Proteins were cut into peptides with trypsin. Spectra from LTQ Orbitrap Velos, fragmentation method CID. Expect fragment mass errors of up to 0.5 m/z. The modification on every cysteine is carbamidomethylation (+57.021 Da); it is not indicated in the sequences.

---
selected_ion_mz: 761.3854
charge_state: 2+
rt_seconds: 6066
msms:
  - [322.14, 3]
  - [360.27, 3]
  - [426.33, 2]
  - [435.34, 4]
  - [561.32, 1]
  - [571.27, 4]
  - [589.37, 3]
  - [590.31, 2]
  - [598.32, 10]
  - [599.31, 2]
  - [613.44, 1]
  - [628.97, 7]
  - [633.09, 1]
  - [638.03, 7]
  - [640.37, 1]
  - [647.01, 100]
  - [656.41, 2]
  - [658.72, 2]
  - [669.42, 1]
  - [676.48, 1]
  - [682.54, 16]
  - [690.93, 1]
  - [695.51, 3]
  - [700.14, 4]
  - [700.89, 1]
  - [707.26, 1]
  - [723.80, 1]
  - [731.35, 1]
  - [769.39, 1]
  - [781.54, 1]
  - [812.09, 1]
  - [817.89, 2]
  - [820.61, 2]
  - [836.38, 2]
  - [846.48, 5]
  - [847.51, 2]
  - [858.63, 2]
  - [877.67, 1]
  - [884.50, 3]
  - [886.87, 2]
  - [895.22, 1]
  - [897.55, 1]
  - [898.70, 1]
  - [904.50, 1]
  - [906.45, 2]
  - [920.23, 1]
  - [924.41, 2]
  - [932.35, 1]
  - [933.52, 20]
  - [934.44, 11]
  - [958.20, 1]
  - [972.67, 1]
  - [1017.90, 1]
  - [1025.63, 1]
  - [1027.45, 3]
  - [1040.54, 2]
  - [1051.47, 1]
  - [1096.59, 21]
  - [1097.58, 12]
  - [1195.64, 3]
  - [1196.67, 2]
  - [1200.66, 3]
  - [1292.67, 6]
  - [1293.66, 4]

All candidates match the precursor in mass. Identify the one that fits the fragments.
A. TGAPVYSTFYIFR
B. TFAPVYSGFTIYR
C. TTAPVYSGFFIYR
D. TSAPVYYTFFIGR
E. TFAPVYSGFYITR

A (TGAPVYSTFYIFR). Matched b and y fragment ions: 15 for A, 0 for B, 3 for C, 0 for D and 0 for E.

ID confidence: 0.99
Assigned peaks: 322.14 [y2], 426.33 [b5], 435.34 [y3], 571.27 [b6-H2O], 589.37 [b6], 598.32 [y4], 599.31 [y4+i], 638.03 [y10-H2O^2], 647.01 [y10^2], 682.54 [y11^2], 846.48 [y6], 847.51 [y6+i], 933.52 [y7], 934.44 [y7+i], 1096.59 [y8], 1097.58 [y8+i], 1195.64 [y9], 1196.67 [y9+i], 1200.66 [b11], 1292.67 [y10], 1293.66 [y10+i]